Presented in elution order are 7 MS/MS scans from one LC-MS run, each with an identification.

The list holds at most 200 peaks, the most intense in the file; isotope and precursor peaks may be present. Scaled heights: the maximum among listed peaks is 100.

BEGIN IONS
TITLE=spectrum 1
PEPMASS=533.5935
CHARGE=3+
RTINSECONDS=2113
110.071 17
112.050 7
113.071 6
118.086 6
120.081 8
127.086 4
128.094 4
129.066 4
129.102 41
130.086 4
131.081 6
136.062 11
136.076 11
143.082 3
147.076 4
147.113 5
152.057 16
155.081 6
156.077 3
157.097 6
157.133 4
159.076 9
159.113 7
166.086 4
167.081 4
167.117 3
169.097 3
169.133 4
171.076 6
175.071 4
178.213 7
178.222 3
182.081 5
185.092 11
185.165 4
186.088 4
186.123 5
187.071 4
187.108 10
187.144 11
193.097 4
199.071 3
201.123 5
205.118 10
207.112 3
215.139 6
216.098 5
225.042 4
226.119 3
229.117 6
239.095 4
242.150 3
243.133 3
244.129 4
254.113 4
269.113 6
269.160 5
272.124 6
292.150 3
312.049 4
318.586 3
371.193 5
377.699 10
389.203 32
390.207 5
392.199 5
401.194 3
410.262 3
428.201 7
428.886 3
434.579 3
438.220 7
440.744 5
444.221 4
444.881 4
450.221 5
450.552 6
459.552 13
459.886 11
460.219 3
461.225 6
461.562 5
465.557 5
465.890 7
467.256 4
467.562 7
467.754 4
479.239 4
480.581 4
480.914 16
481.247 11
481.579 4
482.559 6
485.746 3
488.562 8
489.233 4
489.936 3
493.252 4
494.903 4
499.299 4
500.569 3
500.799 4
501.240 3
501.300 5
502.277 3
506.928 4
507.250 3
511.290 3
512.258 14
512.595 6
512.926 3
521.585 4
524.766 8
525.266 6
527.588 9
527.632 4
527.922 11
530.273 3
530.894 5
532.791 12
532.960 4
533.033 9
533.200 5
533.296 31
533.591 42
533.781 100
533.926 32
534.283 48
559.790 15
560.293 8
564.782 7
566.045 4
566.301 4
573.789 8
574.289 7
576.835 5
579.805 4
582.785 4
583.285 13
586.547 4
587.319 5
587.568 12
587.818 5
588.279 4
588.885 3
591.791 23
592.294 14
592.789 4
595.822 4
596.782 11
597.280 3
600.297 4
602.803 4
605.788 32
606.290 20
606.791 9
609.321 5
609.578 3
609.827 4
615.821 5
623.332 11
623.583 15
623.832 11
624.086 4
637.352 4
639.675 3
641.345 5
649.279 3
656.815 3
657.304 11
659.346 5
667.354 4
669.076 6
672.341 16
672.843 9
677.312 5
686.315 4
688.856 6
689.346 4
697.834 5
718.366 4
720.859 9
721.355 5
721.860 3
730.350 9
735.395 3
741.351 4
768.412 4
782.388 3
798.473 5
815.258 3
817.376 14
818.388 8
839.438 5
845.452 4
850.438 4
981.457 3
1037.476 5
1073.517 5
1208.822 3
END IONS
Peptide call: GTKM(ox)KGYSFGHPSSV
Reliability: confident
Formula: C70H107N19O22S; Theoretical neutral mass: 1597.7559 Da; Intensity explained: 27%; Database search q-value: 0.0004
Interpreted peaks: 110.071 [imm H]; 118.086 [y1]; 120.081 [imm F]; 131.081 [a2]; 136.076 [imm Y]; 159.076 [b2]; 187.108 [y2-H2O]; 205.118 [y2]; 254.113 [internal-PSS-H2O]; 269.160 [b3-H2O]; 272.124 [internal-PSS]; 292.150 [y3]; 371.193 [y4-H2O]; 389.203 [y4]; 390.207 [y4 isotope]; 512.258 [p-CH4SO+++]; 512.595 [p-CH4SO+++ isotope]; 512.926 [p-CH4SO+++ 2nd isotope]; 527.588 [p-H2O+++]; 527.922 [p-NH3+++]; 533.591 [p+++]; 533.926 [p+++ isotope]; 583.285 [y6]; 596.782 [b11-H2O++]; 597.280 [b11-H2O++ isotope]; 605.788 [b11++]; 606.290 [b11++ isotope]; 606.791 [b11++ 2nd isotope]; 656.815 [y12++]; 688.856 [y13-CH4SO++]; 697.834 [b13++]; 720.859 [y13++]; 721.355 [y13++ isotope]; 721.860 [y13++ 2nd isotope]; 730.350 [y7]; 741.351 [b14++]; 782.388 [b7]; 817.376 [y8]; 1037.476 [y10]; 1073.517 [b10]

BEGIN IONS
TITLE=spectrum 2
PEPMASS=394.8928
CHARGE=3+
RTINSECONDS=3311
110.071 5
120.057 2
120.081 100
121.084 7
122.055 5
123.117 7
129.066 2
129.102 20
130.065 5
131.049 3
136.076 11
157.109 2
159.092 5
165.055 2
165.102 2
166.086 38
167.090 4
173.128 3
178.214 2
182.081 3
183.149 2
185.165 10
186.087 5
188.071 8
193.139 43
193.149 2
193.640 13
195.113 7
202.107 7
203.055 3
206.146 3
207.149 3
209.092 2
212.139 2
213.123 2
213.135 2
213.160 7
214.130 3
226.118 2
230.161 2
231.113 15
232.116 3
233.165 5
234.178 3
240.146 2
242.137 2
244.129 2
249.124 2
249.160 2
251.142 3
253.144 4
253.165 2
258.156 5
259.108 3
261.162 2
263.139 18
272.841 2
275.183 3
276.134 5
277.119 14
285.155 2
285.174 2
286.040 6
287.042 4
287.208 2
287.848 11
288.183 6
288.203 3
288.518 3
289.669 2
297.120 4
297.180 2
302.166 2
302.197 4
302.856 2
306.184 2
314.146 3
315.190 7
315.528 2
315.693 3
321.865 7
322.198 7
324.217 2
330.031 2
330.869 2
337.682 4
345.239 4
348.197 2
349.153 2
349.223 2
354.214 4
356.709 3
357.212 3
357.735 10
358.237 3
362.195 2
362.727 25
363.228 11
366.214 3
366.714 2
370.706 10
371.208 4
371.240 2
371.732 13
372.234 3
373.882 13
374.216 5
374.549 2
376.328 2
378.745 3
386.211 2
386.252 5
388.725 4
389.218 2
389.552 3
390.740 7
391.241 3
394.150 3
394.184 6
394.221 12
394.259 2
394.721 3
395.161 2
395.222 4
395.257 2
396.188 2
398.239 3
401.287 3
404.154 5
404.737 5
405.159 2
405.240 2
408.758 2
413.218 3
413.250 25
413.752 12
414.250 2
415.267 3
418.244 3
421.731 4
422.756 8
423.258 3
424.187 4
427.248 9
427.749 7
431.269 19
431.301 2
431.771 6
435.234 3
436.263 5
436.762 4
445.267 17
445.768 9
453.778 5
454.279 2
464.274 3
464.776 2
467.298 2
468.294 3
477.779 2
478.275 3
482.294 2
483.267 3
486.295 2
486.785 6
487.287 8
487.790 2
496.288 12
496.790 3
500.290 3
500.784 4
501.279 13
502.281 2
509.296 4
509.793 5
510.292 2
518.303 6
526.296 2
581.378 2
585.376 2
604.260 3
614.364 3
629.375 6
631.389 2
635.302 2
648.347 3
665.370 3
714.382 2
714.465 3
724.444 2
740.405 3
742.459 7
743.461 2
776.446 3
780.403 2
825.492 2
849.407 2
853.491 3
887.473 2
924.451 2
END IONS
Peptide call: RTKDKLFQF
Reliability: confident
Formula: C55H87N15O14; Theoretical neutral mass: 1181.6557 Da; Intensity explained: 34%; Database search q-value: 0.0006
Interpreted peaks: 120.081 [imm F]; 121.084 [imm F isotope]; 166.086 [y1]; 167.090 [y1 isotope]; 230.161 [a2]; 240.146 [b2-H2O]; 242.137 [b4-H2O++]; 251.142 [b4++]; 258.156 [b2]; 276.134 [y2-H2O]; 277.119 [y2-NH3]; 306.184 [b5-H2O++]; 315.190 [b5++]; 315.693 [b5++ isotope]; 357.212 [internal-DKL]; 362.727 [b6-H2O++]; 363.228 [b6-H2O++ isotope]; 371.732 [b6++]; 372.234 [b6++ isotope]; 386.252 [b3]; 389.218 [p-NH3+++]; 389.552 [p-NH3+++ isotope]; 424.187 [y3-NH3]; 436.263 [b7-H2O++]; 436.762 [b7-H2O++ isotope]; 445.267 [b7++]; 445.768 [b7++ isotope]; 483.267 [b4-H2O]; 500.290 [b8-H2O++]; 500.784 [b8-NH3++]; 501.279 [b4]; 502.281 [b4 isotope]; 509.296 [b8++]; 509.793 [b8++ isotope]; 510.292 [b8++ 2nd isotope]; 629.375 [b5]; 665.370 [y5-NH3]; 714.465 [a6]; 724.444 [b6-H2O]; 742.459 [b6]; 743.461 [b6 isotope]

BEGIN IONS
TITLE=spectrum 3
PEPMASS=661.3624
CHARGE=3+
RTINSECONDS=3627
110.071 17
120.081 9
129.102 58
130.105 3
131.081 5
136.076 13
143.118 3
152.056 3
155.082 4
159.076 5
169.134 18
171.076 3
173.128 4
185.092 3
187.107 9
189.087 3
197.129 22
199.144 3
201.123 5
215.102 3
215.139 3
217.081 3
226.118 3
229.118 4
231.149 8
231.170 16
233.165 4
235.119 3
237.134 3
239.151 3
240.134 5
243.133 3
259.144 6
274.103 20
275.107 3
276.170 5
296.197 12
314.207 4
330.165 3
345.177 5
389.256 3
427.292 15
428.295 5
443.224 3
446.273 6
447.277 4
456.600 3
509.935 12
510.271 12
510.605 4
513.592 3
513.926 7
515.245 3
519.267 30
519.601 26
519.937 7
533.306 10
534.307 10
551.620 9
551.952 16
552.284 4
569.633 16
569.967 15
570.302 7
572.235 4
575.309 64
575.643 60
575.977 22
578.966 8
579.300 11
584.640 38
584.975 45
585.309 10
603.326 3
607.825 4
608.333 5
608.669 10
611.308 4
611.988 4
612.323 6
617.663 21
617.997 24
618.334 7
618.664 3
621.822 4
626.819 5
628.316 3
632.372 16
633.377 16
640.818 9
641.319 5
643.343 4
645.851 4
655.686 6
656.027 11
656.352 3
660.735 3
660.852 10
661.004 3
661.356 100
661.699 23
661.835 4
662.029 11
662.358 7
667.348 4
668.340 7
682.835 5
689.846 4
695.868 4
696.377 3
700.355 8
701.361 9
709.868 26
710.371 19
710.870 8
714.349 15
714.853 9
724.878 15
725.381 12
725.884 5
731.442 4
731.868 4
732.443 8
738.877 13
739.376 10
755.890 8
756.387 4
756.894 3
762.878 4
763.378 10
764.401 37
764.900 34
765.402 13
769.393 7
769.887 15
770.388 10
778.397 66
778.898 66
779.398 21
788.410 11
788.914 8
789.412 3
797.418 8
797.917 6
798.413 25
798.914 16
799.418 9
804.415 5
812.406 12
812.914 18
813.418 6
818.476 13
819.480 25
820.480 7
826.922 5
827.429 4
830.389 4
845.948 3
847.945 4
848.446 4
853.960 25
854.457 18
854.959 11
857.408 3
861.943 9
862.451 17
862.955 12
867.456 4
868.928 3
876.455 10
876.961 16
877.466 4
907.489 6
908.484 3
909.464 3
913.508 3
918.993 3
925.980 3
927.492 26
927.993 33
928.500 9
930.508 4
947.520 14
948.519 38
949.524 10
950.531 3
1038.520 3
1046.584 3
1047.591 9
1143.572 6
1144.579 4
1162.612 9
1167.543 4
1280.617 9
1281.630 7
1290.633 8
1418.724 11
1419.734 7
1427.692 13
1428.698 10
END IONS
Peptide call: KFLEEATRVSQEHPVVL
Reliability: probable
Formula: C89H144N24O27; Theoretical neutral mass: 1981.0633 Da; Intensity explained: 26%; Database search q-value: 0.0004
Interpreted peaks: 110.071 [imm H]; 120.081 [imm F]; 231.170 [y2]; 259.144 [b2-NH3]; 276.170 [b2]; 296.197 [internal-PVV]; 389.256 [b3]; 427.292 [y4]; 428.295 [y4 isotope]; 618.664 [y16+++]; 655.686 [p-NH3+++]; 656.027 [p-NH3+++ isotope]; 701.361 [b6-NH3]; 709.868 [b12++]; 710.371 [b12++ isotope]; 710.870 [b12++ 2nd isotope]; 769.393 [b13-H2O++]; 769.887 [b13-NH3++]; 770.388 [b13-NH3++ isotope]; 778.397 [b13++]; 778.898 [b13++ isotope]; 779.398 [b13++ 2nd isotope]; 788.410 [y14-H2O++]; 788.914 [y14-H2O++ isotope]; 789.412 [y14-H2O++ 2nd isotope]; 797.418 [y14++]; 797.917 [y14++ isotope]; 804.415 [y7-NH3]; 826.922 [b14++]; 827.429 [b14++ isotope]; 853.960 [y15++]; 854.457 [y15++ isotope]; 854.959 [y15++ 2nd isotope]; 867.456 [b15-H2O++]; 876.455 [b15++]; 876.961 [b15++ isotope]; 877.466 [b15++ 2nd isotope]; 925.980 [b16++]; 927.492 [y16++]; 927.993 [y16++ isotope]; 928.500 [y16++ 2nd isotope]; 1418.724 [b12]; 1419.734 [b12 isotope]

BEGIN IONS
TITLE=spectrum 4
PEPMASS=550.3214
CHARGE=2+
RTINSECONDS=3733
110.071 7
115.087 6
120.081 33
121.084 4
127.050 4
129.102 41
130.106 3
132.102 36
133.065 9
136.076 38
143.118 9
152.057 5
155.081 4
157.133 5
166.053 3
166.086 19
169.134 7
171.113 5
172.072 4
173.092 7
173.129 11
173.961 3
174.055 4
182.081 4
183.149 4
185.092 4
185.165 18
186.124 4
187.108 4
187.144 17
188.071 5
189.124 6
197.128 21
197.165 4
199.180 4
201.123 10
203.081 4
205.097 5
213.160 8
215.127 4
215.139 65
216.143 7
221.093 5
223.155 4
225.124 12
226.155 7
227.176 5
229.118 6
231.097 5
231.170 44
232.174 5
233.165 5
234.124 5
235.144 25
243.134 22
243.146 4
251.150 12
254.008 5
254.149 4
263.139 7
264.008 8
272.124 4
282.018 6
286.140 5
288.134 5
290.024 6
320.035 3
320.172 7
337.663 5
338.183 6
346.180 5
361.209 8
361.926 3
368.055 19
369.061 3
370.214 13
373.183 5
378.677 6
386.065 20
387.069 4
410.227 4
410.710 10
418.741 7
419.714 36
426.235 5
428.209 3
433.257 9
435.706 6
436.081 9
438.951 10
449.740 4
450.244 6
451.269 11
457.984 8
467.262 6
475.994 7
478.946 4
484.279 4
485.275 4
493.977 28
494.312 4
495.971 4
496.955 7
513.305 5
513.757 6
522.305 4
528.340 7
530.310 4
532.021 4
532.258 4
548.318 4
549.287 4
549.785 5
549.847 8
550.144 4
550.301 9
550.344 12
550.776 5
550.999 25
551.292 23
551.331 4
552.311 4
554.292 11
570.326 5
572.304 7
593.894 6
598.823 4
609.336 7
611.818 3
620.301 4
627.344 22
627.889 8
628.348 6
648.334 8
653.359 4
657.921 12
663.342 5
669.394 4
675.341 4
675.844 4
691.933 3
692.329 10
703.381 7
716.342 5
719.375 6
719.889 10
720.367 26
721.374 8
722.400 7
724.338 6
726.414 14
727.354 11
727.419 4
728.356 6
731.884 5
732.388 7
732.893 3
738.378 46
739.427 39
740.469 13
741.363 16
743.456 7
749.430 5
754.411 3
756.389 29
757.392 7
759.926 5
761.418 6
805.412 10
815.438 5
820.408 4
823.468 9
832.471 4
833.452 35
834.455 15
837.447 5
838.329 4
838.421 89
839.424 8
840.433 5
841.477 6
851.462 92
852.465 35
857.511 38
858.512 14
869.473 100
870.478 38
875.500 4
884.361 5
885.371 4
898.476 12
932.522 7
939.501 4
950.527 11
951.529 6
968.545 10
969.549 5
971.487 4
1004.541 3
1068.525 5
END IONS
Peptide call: ELGGKSPSIVL
Reliability: confident
Formula: C49H86N12O16; Theoretical neutral mass: 1098.6285 Da; Intensity explained: 32%; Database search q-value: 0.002
Interpreted peaks: 132.102 [y1]; 213.160 [y2-H2O]; 215.139 [a2]; 216.143 [a2 isotope]; 225.124 [b2-H2O]; 231.170 [y2]; 232.174 [y2 isotope]; 243.134 [b2]; 243.146 [internal-GGK]; 272.124 [internal-SPS]; 426.235 [b9-H2O++]; 467.262 [b5-H2O]; 485.275 [b5]; 528.340 [y5]; 554.292 [b6-H2O]; 572.304 [b6]; 738.378 [b8-H2O]; 756.389 [b8]; 757.392 [b8 isotope]; 841.477 [a9]; 851.462 [b9-H2O]; 852.465 [b9-H2O isotope]; 857.511 [y9]; 858.512 [y9 isotope]; 869.473 [b9]; 870.478 [b9 isotope]; 950.527 [b10-H2O]; 951.529 [b10-H2O isotope]; 968.545 [b10]; 969.549 [b10 isotope]

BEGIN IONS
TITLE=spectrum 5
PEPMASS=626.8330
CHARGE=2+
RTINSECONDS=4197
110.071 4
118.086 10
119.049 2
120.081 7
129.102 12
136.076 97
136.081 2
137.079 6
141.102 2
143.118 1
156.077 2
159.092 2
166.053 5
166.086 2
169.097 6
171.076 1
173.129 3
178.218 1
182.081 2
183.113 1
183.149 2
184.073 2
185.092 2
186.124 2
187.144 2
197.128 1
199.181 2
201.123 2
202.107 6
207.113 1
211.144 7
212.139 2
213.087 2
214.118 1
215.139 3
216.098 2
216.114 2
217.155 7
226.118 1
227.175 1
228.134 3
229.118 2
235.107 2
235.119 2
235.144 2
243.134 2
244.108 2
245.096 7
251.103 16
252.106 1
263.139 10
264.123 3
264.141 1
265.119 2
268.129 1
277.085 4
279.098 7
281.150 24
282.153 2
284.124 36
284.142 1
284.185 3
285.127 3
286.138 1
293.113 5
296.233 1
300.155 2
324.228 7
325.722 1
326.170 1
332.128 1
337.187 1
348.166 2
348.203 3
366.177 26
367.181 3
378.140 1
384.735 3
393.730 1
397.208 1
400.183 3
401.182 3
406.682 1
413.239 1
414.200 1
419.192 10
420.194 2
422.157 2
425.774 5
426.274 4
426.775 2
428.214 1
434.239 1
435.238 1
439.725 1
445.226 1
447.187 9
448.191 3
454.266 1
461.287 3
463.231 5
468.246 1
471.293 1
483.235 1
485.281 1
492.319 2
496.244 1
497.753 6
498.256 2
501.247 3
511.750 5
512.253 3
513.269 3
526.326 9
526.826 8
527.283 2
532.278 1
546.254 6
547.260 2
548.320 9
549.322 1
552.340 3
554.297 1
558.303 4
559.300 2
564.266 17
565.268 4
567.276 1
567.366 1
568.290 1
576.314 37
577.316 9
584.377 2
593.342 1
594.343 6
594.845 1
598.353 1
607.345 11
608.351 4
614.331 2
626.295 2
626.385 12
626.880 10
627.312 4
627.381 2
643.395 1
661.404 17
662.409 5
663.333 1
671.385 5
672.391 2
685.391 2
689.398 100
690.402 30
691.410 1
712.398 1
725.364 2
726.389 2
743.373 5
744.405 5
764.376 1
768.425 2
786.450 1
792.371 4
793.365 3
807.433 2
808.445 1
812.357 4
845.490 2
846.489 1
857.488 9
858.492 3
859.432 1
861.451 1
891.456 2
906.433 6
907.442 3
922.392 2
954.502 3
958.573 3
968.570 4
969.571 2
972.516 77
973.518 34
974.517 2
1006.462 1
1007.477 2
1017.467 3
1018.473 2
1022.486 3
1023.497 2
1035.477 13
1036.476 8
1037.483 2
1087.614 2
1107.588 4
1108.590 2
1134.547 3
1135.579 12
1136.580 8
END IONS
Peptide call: LDHPIIPADYV
Reliability: confident
Formula: C59H89N13O17; Theoretical neutral mass: 1251.6499 Da; Intensity explained: 66%; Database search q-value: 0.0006
Interpreted peaks: 110.071 [imm H]; 118.086 [y1]; 136.076 [imm Y]; 137.079 [imm Y isotope]; 141.102 [internal-PA-CO]; 169.097 [internal-PA]; 183.149 [internal-PI-CO]; 199.181 [internal-II-CO]; 201.123 [a2]; 211.144 [internal-PI]; 227.175 [internal-II]; 229.118 [b2]; 235.119 [internal-HP]; 251.103 [internal-DY-CO]; 252.106 [internal-DY-CO isotope]; 263.139 [y2-H2O]; 264.141 [y2-H2O isotope]; 279.098 [internal-DY]; 281.150 [y2]; 282.153 [y2 isotope]; 284.124 [internal-PAD]; 285.127 [internal-PAD isotope]; 324.228 [internal-PII]; 348.166 [b3-H2O]; 348.203 [internal-HPI]; 366.177 [b3]; 367.181 [b3 isotope]; 393.730 [b7++]; 397.208 [internal-IPAD]; 435.238 [a4]; 447.187 [internal-PADY]; 448.191 [internal-PADY isotope]; 461.287 [internal-HPII]; 463.231 [b4]; 492.319 [internal-PIIPA]; 546.254 [y5-H2O]; 547.260 [y5-H2O isotope]; 548.320 [a5]; 549.322 [a5 isotope]; 558.303 [b5-H2O]; 564.266 [y5]; 565.268 [y5 isotope]; 568.290 [b10++]; 576.314 [b5]; 577.316 [b5 isotope]; 607.345 [internal-PIIPAD]; 608.351 [internal-PIIPAD isotope]; 661.404 [a6]; 662.409 [a6 isotope]; 671.385 [b6-H2O]; 672.391 [b6-H2O isotope]; 689.398 [b6]; 690.402 [b6 isotope]; 691.410 [b6 2nd isotope]; 786.450 [b7]; 857.488 [b8]; 858.492 [b8 isotope]; 954.502 [b9-H2O]; 972.516 [b9]; 973.518 [b9 isotope]; 974.517 [b9 2nd isotope]; 1107.588 [a10]; 1108.590 [a10 isotope]; 1135.579 [b10]; 1136.580 [b10 isotope]

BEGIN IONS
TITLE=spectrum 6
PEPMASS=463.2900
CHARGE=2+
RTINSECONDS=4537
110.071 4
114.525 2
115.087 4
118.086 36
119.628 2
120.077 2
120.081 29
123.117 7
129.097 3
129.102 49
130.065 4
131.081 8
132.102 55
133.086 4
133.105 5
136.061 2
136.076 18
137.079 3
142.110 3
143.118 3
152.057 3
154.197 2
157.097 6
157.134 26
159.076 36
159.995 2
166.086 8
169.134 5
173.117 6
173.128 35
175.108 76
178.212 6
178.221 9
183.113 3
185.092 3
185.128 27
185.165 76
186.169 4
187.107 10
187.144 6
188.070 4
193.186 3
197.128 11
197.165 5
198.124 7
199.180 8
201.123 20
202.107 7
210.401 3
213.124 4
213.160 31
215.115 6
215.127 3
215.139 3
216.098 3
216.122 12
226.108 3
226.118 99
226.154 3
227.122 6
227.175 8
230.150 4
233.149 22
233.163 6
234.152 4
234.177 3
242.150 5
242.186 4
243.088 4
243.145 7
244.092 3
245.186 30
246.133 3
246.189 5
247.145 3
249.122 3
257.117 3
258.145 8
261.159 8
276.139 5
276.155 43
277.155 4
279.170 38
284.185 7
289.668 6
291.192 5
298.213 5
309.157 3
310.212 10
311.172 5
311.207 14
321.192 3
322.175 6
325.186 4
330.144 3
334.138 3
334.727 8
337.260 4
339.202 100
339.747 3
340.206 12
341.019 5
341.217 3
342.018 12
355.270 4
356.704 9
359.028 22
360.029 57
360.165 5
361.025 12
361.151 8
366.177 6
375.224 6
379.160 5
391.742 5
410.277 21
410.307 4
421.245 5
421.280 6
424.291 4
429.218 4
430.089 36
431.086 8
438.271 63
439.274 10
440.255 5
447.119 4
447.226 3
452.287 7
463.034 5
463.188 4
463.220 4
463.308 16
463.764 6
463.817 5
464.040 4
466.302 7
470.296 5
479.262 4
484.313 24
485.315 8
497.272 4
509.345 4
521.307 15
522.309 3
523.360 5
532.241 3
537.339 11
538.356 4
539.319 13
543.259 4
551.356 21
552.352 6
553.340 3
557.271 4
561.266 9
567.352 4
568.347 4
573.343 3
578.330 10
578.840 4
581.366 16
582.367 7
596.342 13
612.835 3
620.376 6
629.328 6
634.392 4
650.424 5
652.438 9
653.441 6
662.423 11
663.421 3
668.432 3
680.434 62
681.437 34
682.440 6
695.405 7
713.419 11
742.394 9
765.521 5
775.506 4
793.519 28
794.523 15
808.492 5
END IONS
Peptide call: VLPQIVTGV
Reliability: confident
Formula: C43H76N10O12; Theoretical neutral mass: 924.5644 Da; Intensity explained: 29%; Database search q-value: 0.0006
Interpreted peaks: 118.086 [y1]; 157.097 [y2-H2O]; 175.108 [y2]; 185.165 [a2]; 186.169 [a2 isotope]; 213.160 [b2]; 258.145 [y3-H2O]; 276.155 [y3]; 277.155 [y3 isotope]; 310.212 [b3]; 339.202 [internal-LPQ]; 340.206 [internal-LPQ isotope]; 341.217 [internal-QIV]; 375.224 [y4]; 410.277 [a4]; 421.245 [b4-NH3]; 438.271 [b4]; 439.274 [b4 isotope]; 452.287 [internal-LPQI]; 470.296 [y5-H2O]; 523.360 [a5]; 539.319 [internal-PQIVT]; 551.356 [b5]; 596.342 [internal-PQIVTG]; 650.424 [b6]; 695.405 [y7-H2O]; 713.419 [y7]; 808.492 [b8]

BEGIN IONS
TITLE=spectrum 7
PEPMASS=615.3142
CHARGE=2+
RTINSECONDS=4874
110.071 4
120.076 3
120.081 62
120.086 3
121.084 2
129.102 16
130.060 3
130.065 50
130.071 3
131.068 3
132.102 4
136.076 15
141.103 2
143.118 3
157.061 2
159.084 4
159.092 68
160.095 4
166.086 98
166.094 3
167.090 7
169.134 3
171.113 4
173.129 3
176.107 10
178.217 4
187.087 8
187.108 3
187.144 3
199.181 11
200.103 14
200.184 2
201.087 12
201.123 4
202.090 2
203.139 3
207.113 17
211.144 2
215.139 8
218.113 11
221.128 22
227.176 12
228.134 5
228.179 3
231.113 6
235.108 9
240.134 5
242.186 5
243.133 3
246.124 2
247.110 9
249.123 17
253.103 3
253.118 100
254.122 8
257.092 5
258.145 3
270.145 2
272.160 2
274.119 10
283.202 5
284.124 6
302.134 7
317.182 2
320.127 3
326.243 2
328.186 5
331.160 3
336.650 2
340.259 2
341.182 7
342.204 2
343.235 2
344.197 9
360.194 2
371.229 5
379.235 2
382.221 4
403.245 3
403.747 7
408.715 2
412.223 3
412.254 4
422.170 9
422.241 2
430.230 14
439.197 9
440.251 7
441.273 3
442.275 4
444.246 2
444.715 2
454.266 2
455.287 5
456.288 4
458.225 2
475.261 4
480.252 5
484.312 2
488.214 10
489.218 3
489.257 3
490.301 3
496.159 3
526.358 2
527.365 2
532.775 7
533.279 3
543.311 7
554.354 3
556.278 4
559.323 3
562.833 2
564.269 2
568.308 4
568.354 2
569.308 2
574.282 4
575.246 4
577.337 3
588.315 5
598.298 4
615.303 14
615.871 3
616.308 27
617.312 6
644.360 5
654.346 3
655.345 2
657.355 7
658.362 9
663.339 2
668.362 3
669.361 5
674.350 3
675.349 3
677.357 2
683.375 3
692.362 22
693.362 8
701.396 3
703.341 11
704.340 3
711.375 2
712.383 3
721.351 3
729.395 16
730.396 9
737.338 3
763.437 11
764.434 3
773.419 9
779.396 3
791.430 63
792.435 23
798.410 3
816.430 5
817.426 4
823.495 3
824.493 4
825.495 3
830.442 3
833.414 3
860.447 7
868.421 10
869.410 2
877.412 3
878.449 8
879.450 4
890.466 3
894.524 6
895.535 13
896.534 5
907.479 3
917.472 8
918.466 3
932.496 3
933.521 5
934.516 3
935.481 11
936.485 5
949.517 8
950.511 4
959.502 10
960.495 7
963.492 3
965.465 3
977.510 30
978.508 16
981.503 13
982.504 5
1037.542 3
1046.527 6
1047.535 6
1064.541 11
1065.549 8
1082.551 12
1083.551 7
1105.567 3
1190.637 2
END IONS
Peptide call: FTIKSDVWSF
Reliability: confident
Formula: C60H84N12O16; Theoretical neutral mass: 1228.6128 Da; Intensity explained: 52%; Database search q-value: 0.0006
Interpreted peaks: 120.081 [imm F]; 121.084 [imm F isotope]; 159.092 [imm W]; 160.095 [imm W isotope]; 166.086 [y1]; 167.090 [y1 isotope]; 187.144 [internal-TI-CO]; 215.139 [internal-TI]; 221.128 [a2]; 231.113 [b2-H2O]; 235.108 [y2-H2O]; 242.186 [internal-IK]; 246.124 [internal-WS-CO]; 249.123 [b2]; 253.118 [y2]; 254.122 [y2 isotope]; 274.119 [internal-WS]; 284.124 [internal-SDV-H2O]; 302.134 [internal-SDV]; 331.160 [internal-KSD]; 343.235 [internal-TIK]; 344.197 [b3-H2O]; 430.230 [internal-KSDV]; 439.197 [y3]; 444.246 [internal-IKSD]; 480.252 [b8-H2O++]; 488.214 [internal-SDVW]; 489.218 [internal-SDVW isotope]; 489.257 [b8++]; 490.301 [b4]; 532.775 [b9++]; 533.279 [b9++ isotope]; 559.323 [b5-H2O]; 577.337 [b5]; 674.350 [b6-H2O]; 692.362 [b6]; 693.362 [b6 isotope]; 763.437 [a7]; 764.434 [a7 isotope]; 773.419 [b7-H2O]; 791.430 [b7]; 792.435 [b7 isotope]; 868.421 [y7]; 949.517 [a8]; 959.502 [b8-H2O]; 963.492 [y8-H2O]; 977.510 [b8]; 978.508 [b8 isotope]; 981.503 [y8]; 982.504 [y8 isotope]; 1046.527 [b9-H2O]; 1047.535 [b9-H2O isotope]; 1064.541 [b9]; 1065.549 [b9 isotope]; 1082.551 [y9]; 1083.551 [y9 isotope]

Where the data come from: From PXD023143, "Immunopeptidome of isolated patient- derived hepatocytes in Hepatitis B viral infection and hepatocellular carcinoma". The sample comes from Homo sapiens. HLA-I immunoprecipitation from isolated hepatocytes; peptides eluted with 0.15% TFA, 10 kDa filtered, C18/HLB desalted; nanoLC (50 cm C18, 2 h gradient) on Orbitrap Fusion Lumos, positive mode, DDA with HCD fragmentation. The sample: extract: HLA-I bound peptides (immunoprecipitation). The peptides were analyzed without enzymatic digestion. Peptides were fragmented with HCD and the spectra were recorded on Orbitrap Fusion Lumos.